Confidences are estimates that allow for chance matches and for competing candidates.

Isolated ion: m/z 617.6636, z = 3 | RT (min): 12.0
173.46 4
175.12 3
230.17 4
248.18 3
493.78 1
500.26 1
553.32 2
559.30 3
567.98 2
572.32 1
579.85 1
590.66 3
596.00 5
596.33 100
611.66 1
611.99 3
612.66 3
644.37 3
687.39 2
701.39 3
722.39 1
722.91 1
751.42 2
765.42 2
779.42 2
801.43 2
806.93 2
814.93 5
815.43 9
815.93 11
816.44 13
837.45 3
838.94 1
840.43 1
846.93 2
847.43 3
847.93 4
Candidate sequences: {"(tmt)-NSGALEK(tmt)ENQM(ox)R": "90%"}
Formula: C70[13C]8H133N21[15N]2O26S
Monoisotopic mass: 1849.9722 Da
Intensity explained: 60%
Cleavages seen: 7 of 11
Protein match: Heme oxygenase 2 (HMOX2, P30519)
Organism: Homo sapiens
Neutral mass: 1849.969 Da
Order taken from the database: N1-A4, L5-E6
Peak labels: [(596.33, "precursor-CH4SO^3+"), (230.17, "tag ion"), (611.99, "precursor-NH3^3+"), (644.37, "b8^2+"), (175.12, "y1"), (701.39, "b9^2+"), (559.30, "b4"), (765.42, "b10^2+"), (801.43, "b6"), (579.85, "b7^2+"), (838.94, "b11^2+"), (500.26, "y4-CH4SO"), (611.66, "precursor-H2O^3+")]

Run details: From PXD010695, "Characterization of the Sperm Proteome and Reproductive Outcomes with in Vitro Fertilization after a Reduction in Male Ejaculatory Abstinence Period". The sample was prepared from Homo sapiens. The sample: material: sperm from semen; clinical group: normal. For digestion, trypsin was used. Fragmentation: HCD; instrument: Orbitrap Fusion.